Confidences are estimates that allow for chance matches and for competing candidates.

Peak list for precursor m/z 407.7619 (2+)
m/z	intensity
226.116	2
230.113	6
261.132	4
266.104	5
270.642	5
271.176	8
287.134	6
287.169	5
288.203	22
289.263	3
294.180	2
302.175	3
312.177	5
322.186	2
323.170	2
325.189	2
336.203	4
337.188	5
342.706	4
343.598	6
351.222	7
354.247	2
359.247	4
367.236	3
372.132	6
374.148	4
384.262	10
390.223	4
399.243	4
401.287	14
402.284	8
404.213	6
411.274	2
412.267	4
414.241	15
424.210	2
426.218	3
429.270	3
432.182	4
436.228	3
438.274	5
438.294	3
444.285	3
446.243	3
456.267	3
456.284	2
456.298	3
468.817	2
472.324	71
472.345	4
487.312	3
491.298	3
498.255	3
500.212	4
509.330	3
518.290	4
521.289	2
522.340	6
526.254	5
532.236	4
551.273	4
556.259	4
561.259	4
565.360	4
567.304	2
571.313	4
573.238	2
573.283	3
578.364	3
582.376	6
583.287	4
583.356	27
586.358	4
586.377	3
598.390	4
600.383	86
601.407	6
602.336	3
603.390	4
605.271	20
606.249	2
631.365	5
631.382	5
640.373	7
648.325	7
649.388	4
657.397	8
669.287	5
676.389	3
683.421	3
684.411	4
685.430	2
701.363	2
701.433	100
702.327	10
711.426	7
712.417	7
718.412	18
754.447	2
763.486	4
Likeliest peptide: LTQALIR (almost certain)
Mods: none
Calculated monoisotopic mass: 813.5072 Da
Mass error: +2.5 ppm
Matched intensity: 51%
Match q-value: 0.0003
Species: Brucella abortus
Measured neutral mass: 813.509 Da
Residues the ladder does not order: I6-R7
Marked peaks: int TQ (230.113), y2-NH3 (271.176), y2 (288.203), b3-H2O (325.189), y6-NH3++ (342.706), y6++ (351.222), y3-NH3 (384.262), parent-NH3++ (399.243), y3 (401.287), b4 (414.241), y4 (472.324), y5-NH3 (583.356), y5 (600.383), y6-H2O (683.421), y6-NH3 (684.411), y6 (701.433)

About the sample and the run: Organism of origin: Brucella abortus. Sample conditions: material: cell lysate; extract: Strep-tag affinity pull-down of MpcA (MagStrep XT beads). Peptides were produced with trypsin as the protease. The instrument used was timsTOF Pro.